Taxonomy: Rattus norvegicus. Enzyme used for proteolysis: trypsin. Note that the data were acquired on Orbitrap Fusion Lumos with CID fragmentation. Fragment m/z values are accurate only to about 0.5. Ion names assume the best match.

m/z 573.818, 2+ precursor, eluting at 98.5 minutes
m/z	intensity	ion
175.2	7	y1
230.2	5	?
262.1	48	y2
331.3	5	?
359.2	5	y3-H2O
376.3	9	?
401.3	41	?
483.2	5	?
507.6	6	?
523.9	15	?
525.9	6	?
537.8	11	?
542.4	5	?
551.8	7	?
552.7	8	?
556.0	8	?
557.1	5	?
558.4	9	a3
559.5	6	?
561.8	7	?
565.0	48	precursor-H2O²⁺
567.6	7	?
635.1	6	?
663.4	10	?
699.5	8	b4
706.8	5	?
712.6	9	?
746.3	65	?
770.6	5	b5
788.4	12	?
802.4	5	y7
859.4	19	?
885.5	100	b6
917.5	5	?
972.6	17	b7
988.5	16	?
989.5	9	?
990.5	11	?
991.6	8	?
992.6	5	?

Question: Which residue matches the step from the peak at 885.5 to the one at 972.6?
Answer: Here the gap is 87.1, a match for serine (S) with its residue mass of 87.0.

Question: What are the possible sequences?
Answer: (+229.16)-DQILADSR
Match confidence: probable

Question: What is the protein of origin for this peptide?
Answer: WASH complex subunit 5 (Washc5, A0A8I6AFP0), residues 397 to 404 (not unique: other genes encoding it, 1).